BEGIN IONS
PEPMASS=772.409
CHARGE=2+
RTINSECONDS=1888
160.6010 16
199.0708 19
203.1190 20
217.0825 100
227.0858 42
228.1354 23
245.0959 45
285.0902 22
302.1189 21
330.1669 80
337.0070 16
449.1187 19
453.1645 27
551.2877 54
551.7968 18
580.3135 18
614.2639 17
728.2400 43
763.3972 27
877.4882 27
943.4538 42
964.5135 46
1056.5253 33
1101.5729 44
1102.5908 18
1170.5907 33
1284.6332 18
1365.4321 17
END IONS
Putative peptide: SELLHSEFINNIK
Confidence: 0.99
Molecular formula: C69H110N18O22
Matched intensity: 62%
Cleavages seen: 9 of 12
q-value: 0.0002
Neutral mass: 1542.803 Da
Stretches of unproven order: S1-E2, E7-F8, I12-K13
Ion assignments:
- b2-H2O, 199.0708
- b2, 217.0825
- internal IN, 228.1354
- b3, 330.1669
- y9++, 551.2877
- b5, 580.3135
- precursor-H2O++, 763.3972
- y7, 877.4882
- b8, 943.4538
- y8, 964.5135
- b9, 1056.5253
- y9, 1101.5729
- b10, 1170.5907
- b11, 1284.6332

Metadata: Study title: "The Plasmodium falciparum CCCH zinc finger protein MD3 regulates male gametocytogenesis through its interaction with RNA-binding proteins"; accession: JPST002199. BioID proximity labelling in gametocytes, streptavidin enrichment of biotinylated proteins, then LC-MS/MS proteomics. Conditions of this sample: organism: Plasmodium falciparum. Protease: trypsin. Method used for fragmentation: HCD.